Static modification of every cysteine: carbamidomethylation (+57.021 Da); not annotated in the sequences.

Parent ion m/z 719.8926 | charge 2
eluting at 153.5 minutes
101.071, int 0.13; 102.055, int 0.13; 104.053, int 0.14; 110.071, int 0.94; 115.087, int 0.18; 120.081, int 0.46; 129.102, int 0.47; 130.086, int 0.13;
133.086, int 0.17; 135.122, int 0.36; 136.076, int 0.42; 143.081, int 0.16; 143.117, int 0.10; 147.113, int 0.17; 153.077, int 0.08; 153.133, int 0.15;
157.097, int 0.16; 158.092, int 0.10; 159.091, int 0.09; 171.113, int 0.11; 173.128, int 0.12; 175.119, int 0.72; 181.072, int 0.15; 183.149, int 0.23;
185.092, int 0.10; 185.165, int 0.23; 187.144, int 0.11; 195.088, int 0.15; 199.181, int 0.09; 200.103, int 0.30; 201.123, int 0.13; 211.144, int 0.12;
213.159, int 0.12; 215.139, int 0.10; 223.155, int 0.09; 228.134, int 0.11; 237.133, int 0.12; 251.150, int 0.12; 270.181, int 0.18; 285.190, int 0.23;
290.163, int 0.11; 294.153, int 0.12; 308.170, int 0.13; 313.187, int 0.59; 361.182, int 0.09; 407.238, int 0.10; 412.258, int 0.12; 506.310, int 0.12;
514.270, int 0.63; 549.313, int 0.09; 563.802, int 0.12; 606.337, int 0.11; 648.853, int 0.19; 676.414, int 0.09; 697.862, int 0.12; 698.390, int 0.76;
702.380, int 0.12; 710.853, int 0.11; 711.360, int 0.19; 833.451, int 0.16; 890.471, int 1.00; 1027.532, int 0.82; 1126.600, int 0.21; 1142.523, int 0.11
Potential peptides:
- (carb)-VGLVHGLPYVADR [0.99]
PTMs: carbamylation on the N-terminus
Monoisotopic mass: 1437.7728 Da
Matched intensity: 61%
Bonds covered: 8 of 12
Organism: Homo sapiens
Explained peaks: 175.119 (y1); 361.182 (y3); 833.451 (y7); 890.471 (y8); 1027.532 (y9); 514.270 (y9(2+)); 1126.600 (y10); 563.802 (y10(2+)); 648.853 (y12(2+)); 143.081 (b1); 200.103 (b2); 313.187 (b3); 412.258 (b4); 549.313 (b5); 606.337 (b6); 158.092 (y1-17); 115.087 (a1); 285.190 (a3); 143.117 (internal GL-28); 171.113 (internal GL); 183.149 (internal LP-28); 185.165 (internal LV-28); 195.088 (internal HG); 211.144 (internal LP); 213.159 (internal LV); 237.133 (internal VH); 270.181 (internal GLV); 308.170 (internal HGL); 407.238 (internal GLVH); 110.071 (imm(H)); 136.076 (imm(Y))

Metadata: The origin of the sample is Homo sapiens. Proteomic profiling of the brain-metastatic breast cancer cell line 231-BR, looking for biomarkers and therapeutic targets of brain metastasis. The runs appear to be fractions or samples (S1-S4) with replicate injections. Protease used: trypsin. Fragmentation: HCD.